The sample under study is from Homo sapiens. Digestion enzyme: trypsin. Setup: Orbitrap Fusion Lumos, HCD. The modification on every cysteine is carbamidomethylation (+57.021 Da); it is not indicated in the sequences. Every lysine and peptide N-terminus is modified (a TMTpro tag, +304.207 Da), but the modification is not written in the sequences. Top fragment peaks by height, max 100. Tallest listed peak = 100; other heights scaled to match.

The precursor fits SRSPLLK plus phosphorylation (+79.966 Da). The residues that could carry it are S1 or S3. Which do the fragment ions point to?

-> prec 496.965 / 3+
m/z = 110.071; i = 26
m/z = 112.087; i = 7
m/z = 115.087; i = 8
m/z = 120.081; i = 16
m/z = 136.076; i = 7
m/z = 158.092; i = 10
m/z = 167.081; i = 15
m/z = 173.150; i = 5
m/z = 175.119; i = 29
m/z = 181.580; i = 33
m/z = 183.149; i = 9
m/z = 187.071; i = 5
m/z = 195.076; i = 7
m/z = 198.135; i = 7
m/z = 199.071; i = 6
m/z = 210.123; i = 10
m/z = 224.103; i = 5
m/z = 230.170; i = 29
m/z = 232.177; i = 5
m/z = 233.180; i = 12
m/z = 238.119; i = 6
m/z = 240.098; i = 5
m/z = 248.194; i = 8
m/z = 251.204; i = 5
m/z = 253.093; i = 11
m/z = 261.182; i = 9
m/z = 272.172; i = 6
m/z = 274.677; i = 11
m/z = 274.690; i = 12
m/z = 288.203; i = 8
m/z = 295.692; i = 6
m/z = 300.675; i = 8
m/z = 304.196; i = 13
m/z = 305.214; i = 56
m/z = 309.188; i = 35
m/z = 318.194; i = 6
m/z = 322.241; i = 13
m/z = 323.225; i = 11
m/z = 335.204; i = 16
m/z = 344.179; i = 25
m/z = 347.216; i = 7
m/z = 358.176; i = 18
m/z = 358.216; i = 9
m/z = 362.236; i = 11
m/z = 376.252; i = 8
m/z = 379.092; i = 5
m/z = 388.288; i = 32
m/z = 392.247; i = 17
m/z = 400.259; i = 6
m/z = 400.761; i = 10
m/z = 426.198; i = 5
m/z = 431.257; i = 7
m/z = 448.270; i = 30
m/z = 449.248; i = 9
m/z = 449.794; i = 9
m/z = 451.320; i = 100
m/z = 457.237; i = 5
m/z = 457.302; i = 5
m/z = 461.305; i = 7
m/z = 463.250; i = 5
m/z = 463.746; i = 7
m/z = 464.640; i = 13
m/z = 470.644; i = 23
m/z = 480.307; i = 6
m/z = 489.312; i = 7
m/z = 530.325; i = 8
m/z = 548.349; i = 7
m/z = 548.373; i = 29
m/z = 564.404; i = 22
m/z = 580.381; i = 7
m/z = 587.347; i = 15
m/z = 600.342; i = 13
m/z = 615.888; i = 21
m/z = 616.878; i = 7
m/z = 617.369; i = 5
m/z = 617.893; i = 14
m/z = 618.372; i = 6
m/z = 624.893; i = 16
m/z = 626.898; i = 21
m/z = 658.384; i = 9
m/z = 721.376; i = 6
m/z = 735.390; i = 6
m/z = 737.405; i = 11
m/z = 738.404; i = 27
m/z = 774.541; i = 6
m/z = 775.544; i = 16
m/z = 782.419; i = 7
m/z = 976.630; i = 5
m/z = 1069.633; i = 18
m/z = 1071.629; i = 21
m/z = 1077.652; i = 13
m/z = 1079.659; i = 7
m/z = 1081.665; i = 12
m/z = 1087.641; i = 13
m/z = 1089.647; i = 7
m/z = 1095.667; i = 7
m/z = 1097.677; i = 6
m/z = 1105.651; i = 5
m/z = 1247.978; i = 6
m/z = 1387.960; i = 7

S3 bears the modification, and the peptide is SRS(ph)PLLK. The observation of b2++ at 274.677, b1+ at 392.247 and b2+ at 548.349 is consistent with S3 and inconsistent with S1.

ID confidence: almost certain
Ion assignments: 112.09 R-NH3 immonium; 274.68 b2++; 305.21 whole tag; 309.19 b3-H3PO4++; 358.18 b3++; 392.25 b1+; 451.32 y1+; 463.25 b5++; 548.35 b2+; 564.40 y2+; 617.37 b3-H3PO4+; 774.54 y4+